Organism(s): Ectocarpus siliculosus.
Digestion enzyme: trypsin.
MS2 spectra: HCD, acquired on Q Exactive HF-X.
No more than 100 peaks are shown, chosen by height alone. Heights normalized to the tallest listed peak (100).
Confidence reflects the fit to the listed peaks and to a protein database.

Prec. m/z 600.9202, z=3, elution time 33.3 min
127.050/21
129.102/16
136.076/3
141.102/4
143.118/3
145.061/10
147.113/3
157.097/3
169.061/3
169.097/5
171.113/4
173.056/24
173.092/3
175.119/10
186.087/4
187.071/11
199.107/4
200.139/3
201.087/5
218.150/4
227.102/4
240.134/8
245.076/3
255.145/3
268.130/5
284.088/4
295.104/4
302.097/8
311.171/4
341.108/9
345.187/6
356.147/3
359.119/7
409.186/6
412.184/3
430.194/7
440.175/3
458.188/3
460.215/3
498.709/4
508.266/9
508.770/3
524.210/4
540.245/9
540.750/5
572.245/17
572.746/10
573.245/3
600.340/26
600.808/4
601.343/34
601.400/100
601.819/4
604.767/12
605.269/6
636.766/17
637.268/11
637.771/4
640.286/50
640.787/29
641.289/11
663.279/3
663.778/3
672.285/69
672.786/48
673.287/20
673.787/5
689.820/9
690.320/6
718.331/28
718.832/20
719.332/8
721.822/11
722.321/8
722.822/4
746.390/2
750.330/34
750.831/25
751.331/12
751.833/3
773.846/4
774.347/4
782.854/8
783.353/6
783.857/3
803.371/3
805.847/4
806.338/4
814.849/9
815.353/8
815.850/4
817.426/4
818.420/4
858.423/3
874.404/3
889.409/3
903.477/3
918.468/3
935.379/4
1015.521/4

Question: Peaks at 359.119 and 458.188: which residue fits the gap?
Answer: The two peaks differ by 99.069; this matches valine (V), residue mass 99.068.

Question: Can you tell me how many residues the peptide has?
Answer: 16 residues in total.

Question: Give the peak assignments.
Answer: 175.119 y1, 409.186 y3, 524.210 y4, 498.709 y8^2, 572.245 y9^2, 636.766 y10^2, 672.285 y11^2, 721.822 y12^2, 750.330 y13^2, 814.849 y14^2, 173.056 b2, 302.097 b3, 359.119 b4, 458.188 b5, 345.187 y3-64, 460.215 y4-64, 540.245 y9-64^2, 604.767 y10-64^2, 640.286 y11-64^2, 663.279 y11-18^2, 689.820 y12-64^2, 718.331 y13-64^2, 782.854 y14-64^2, 805.847 y14-18^2, 806.338 y14-17^2, 284.088 b3-18, 341.108 b4-18, 440.175 b5-18, 145.061 a2, 430.194 a5, 129.102 internal-GV-28, 143.118 internal-VA-28, 157.097 internal-GV, 169.061 internal-EG-18, 171.113 internal-VA, 173.092 internal-AE-28, 187.071 internal-EG, 201.087 internal-AE, 245.076 internal-DE, 540.750 y9-64^2 isotope, 572.746 y9^2 isotope, 573.245 y9^2 2nd isotope, 605.269 y10-64^2 isotope, 637.268 y10^2 isotope, 637.771 y10^2 2nd isotope, 640.787 y11-64^2 isotope, 641.289 y11-64^2 2nd isotope, 663.778 y11-18^2 isotope, 672.786 y11^2 isotope, 673.287 y11^2 2nd isotope, 673.787 y11^2 3rd isotope, 690.320 y12-64^2 isotope, 718.832 y13-64^2 isotope, 719.332 y13-64^2 2nd isotope, 722.321 y12^2 isotope, 722.822 y12^2 2nd isotope, 750.831 y13^2 isotope, 751.331 y13^2 2nd isotope, 751.833 y13^2 3rd isotope, 783.353 y14-64^2 isotope, 783.857 y14-64^2 2nd isotope, 815.353 y14^2 isotope, 815.850 y14^2 2nd isotope

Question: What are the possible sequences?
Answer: GDEGVAEFSNRDDM[Oxidation]SR
Reliability: firm, 99%

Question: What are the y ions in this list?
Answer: y1, y3, y4, y8, y9, y10, y11, y12, y13 and y14.

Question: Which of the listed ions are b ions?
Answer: b2, b3, b4 and b5.

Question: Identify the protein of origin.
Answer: Similar to arginine/serine-rich splicing factor 7 (Esi_0638_0002, D7G5E4), residues 158 to 173.

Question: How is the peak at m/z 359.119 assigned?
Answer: The signal at m/z 359.119 corresponds to b4, namely the first 4 residues (GDEG), charge 1+.